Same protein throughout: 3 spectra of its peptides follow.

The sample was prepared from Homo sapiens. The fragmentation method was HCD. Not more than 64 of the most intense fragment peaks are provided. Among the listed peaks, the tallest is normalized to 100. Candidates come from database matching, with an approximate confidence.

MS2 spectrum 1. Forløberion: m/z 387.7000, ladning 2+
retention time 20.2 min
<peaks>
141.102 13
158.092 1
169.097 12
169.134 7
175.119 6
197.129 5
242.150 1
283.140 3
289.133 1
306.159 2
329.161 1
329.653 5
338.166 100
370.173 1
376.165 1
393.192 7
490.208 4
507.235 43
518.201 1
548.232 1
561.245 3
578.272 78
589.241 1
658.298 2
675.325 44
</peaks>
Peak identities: 338.17 (y6++), 578.27 (y5), 675.33 (y6), 507.24 (y4), 141.10 (internal PA-CO), 169.10 (internal PA), 169.13 (a2), 393.19 (y3), 175.12 (y1), 329.65 (y6-NH3++), 197.13 (b2), 490.21 (y4-NH3), 561.25 (y5-NH3), 283.14 (internal PAN), 658.30 (y6-NH3), 306.16 (y2), 158.09 (y1-NH3), 329.16 (y6-H2O++), 370.17 (internal PANS), 376.17 (y3-NH3), 289.13 (y2-NH3)
Proposed peptide: VPANSMR
Assignment confidence: 99%

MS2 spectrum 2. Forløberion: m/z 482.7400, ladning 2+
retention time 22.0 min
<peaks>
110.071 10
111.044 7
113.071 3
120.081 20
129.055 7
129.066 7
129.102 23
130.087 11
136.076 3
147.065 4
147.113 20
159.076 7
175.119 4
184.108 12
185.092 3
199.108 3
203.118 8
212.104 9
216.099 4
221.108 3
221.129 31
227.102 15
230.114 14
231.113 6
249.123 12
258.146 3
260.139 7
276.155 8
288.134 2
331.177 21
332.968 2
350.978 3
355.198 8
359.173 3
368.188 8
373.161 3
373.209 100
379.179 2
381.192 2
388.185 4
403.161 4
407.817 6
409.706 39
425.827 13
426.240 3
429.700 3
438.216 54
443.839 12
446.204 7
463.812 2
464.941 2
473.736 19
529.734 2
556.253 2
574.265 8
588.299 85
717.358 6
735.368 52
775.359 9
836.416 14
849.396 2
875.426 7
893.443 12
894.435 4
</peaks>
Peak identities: 373.21 (y3), 588.30 (y5), 438.22 (y8-H2O++), 735.37 (y6), 409.71 (y7-H2O++), 221.13 (internal TF-CO), 129.10 (y1-H2O), 147.11 (y1), 120.08 (imm(F)), 473.74 (parent-H2O++), 227.10 (internal PE), 230.11 (b3), 836.42 (y7), 893.44 (y8), 249.12 (internal TF), 130.09 (y1-NH3), 212.10 (b3-H2O), 574.27 (b6-H2O), 355.20 (y3-H2O), 276.16 (y2), 368.19 (y6++), 159.08 (internal GT), 446.20 (b5-H2O), 875.43 (y8-H2O), 129.07 (b2), 717.36 (y6-H2O), 231.11 (internal TF-H2O), 216.10 (internal SQ), 199.11 (internal PE-CO), 359.17 (b4-H2O), 258.15 (y2-H2O)
Proposed peptide: AGTFSQPEK
Assignment confidence: 99%

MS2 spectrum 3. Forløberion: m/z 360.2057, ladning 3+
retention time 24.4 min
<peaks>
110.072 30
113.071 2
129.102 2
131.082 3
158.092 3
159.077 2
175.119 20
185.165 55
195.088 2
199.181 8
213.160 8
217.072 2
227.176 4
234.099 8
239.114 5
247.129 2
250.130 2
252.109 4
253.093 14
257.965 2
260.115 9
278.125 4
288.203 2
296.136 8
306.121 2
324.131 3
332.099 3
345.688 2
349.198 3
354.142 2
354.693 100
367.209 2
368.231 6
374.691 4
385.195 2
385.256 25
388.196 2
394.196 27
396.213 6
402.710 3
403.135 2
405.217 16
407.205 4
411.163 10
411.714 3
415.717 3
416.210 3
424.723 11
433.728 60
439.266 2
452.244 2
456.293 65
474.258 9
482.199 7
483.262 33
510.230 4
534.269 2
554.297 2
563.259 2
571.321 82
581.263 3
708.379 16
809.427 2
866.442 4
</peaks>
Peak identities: 354.69 (y6++), 571.32 (y5), 456.29 (y4), 433.73 (y8++), 185.17 (a2), 483.26 (y9++), 110.07 (imm(H)), 385.26 (y3), 175.12 (y1), 405.22 (y7++), 708.38 (y6), 253.09 (internal HD), 424.72 (y8-H2O++), 411.16 (internal GTHD), 474.26 (y9-H2O++), 296.14 (internal GTH), 213.16 (b2), 368.23 (y3-NH3), 239.11 (internal TH), 278.13 (internal GTH-H2O), 866.44 (y8), 158.09 (y1-NH3), 324.13 (internal HDA), 131.08 (internal GT-CO), 288.20 (y2), 159.08 (internal GT), 809.43 (y7), 345.69 (y6-H2O++), 439.27 (y4-NH3), 554.30 (y5-NH3), 354.14 (internal THD)
Proposed peptide: LVGTHDAPIR
Assignment confidence: 99%

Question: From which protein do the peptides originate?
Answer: Mitotic checkpoint protein BUB3 (BUB3, O43684).

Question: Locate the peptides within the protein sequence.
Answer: VPANSMR (44-50), LVGTHDAPIR (91-100), AGTFSQPEK (131-139).

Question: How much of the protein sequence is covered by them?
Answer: 26 of 328 residues, which is 8%.